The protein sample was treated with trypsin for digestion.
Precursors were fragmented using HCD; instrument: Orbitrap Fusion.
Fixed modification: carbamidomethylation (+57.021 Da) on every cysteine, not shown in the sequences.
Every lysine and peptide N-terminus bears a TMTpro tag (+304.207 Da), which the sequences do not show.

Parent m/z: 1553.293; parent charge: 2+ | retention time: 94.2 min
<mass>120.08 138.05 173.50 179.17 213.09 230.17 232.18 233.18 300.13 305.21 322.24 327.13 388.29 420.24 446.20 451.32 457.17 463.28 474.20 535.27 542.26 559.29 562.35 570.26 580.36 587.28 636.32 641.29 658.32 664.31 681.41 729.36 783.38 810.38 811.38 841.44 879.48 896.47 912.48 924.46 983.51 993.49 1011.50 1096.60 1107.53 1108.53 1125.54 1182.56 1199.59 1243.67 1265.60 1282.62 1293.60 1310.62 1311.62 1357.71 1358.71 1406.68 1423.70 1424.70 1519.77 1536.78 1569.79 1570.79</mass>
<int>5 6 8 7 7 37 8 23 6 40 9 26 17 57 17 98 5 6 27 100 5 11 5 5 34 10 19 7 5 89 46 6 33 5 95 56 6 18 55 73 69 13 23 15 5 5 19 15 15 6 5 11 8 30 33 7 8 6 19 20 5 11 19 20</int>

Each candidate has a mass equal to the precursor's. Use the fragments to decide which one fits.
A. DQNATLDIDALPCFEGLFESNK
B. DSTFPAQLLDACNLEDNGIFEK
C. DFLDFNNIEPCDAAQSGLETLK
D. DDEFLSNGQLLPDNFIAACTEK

D
The b and y ion matches total 2 for A, 3 for B, 2 for C and 21 for D.

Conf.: 0.99
What each peak is: 451.32 = y1 +K, 580.36 = y2 +E, 681.41 = y3 +T, 841.44 = y4 +C, 912.48 = y5 +A, 983.51 = y6 +A, 1096.60 = y7 +I, 1243.67 = y8 +F, 1357.71 = y9 +N, 1569.79 = y11 +PD, 420.24 = b1 +D, 535.27 = b2 +D, 664.31 = b3 +E, 811.38 = b4 +F, 924.46 = b5 +L, 1011.50 = b6 +S, 1125.54 = b7 +N, 1182.56 = b8 +G, 1310.62 = b9 +Q, 1423.70 = b10 +L, 1536.78 = b11 +L, 562.35 = y2-H2O, 993.49 = b6-H2O, 1107.53 = b7-H2O, 1293.60 = b9-NH3, 1406.68 = b10-NH3, 1519.77 = b11-NH3, 636.32 = a3, 783.38 = a4, 896.47 = a5, 1282.62 = a9, 213.09 = internal PD, 300.13 = internal NGQ, 327.13 = internal PDN, 474.20 = internal PDNF, 587.28 = internal PDNFI, 658.32 = internal PDNFIA, 120.08 = imm F, 305.21 = intact tag, 1108.53 = b7-H2O 13C, 1311.62 = b9 13C, 1358.71 = y9 13C, 1424.70 = b10 13C, 1570.79 = y11 13C